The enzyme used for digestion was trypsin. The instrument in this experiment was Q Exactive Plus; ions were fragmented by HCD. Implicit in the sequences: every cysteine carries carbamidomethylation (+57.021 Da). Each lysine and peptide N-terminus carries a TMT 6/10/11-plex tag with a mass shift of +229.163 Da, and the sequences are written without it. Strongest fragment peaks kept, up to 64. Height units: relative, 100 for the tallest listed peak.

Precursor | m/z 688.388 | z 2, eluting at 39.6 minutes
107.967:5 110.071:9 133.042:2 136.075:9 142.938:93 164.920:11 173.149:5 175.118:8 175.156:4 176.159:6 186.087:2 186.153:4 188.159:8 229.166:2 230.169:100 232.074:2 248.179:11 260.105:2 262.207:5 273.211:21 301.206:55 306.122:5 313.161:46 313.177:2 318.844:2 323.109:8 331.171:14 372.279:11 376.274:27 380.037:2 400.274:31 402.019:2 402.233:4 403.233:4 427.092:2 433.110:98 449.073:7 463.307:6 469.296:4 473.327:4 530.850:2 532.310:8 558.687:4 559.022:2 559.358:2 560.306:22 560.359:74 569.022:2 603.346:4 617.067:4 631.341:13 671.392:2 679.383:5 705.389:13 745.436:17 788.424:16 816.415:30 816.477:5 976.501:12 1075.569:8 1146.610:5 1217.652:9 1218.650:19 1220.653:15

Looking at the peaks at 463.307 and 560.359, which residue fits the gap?
A gap of 97.052 fits proline (P), residue mass 97.053.

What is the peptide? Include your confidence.
AVCAGQPSK
Chance of being right: 99%
Not ruled out: none in contention

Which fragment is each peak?
133.042 (imm C(cam)) | 230.169 (whole tag) | 273.211 (a1) | 301.206 (b1) | 372.279 (a2) | 376.274 (y1) | 400.274 (b2) | 463.307 (y2) | 532.310 (a3) | 560.306 (b3) | 560.359 (y3) | 603.346 (a4) | 631.341 (b4) | 671.392 (y4-NH3) | 679.383 (precursor-H2O 2+) | 745.436 (y5) | 788.424 (a6) | 816.415 (b6) | 816.477 (y6) | 976.501 (y7) | 1075.569 (y8)

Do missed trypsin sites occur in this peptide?
Missed cleavages: none.

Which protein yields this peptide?
HBS1-like protein (Hbs1l, Q69ZS7), residues 131 to 139.